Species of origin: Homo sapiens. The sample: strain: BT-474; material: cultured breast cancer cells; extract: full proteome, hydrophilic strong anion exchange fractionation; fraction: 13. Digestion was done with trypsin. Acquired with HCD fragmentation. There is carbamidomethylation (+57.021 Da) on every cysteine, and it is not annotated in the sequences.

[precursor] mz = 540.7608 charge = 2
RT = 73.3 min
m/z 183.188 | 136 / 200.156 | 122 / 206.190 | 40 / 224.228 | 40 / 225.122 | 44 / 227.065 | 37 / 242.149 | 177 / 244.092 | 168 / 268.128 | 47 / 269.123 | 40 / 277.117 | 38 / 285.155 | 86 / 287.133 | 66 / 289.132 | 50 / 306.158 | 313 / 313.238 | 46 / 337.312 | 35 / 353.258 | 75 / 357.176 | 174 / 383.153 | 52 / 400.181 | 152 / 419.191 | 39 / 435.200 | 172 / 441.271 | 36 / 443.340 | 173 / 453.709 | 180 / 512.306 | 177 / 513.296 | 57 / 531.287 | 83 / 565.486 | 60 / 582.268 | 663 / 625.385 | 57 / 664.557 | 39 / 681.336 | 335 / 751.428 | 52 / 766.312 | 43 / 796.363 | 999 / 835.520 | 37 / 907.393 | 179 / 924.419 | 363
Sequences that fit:
* (+43.01)-LQDVFEMR (confident, 99%)
PTMs: carbamylation on the N-terminus; Molecular formula: C46H73N13O15S; Calculated mass: 1079.5070 Da; Error: +0.1 ppm; Precursor neutral mass: 1079.507 Da
Peaks accounted for:
m/z 183.188 | 136 = ? / 200.156 | 122 = ? / 206.190 | 40 = ? / 224.228 | 40 = ? / 225.122 | 44 = ? / 227.065 | 37 = ? / 242.149 | 177 = ? / 244.092 | 168 = QD internal / 268.128 | 47 = b2-NH3 / 269.123 | 40 = ? / 277.117 | 38 = FE internal / 285.155 | 86 = b2 / 287.133 | 66 = ? / 289.132 | 50 = y2-NH3 / 306.158 | 313 = y2 / 313.238 | 46 = ? / 337.312 | 35 = ? / 353.258 | 75 = ? / 357.176 | 174 = ? / 383.153 | 52 = b3-NH3 / 400.181 | 152 = b3 / 419.191 | 39 = ? / 435.200 | 172 = y3 / 441.271 | 36 = ? / 443.340 | 173 = ? / 453.709 | 180 = y7-H2O++ / 512.306 | 177 = ? / 513.296 | 57 = ? / 531.287 | 83 = ? / 565.486 | 60 = ? / 582.268 | 663 = y4 / 625.385 | 57 = ? / 664.557 | 39 = ? / 681.336 | 335 = y5 / 751.428 | 52 = ? / 766.312 | 43 = ? / 796.363 | 999 = y6 / 835.520 | 37 = ? / 907.393 | 179 = y7-NH3 / 924.419 | 363 = y7